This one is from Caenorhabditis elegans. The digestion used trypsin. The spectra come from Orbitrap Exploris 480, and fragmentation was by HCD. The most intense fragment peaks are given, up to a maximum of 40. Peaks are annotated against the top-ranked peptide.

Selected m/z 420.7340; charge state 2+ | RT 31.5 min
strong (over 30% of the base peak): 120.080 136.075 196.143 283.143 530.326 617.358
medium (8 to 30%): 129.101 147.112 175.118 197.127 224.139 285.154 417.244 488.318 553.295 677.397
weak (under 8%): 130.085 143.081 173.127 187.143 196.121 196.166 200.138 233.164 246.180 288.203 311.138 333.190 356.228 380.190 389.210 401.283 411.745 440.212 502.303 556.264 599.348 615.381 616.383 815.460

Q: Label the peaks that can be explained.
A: 120.080 [F immonium], 129.101 [y1-H2O], 130.085 [y1-NH3], 136.075 [Y immonium], 147.112 [y1], 246.180 [y2], 283.143 [a2], 285.154 [int. LGN], 311.138 [b2], 417.244 [y4], 530.326 [y5], 677.397 [y6]

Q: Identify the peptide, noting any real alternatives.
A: YFLGNVK
ID confidence: 95%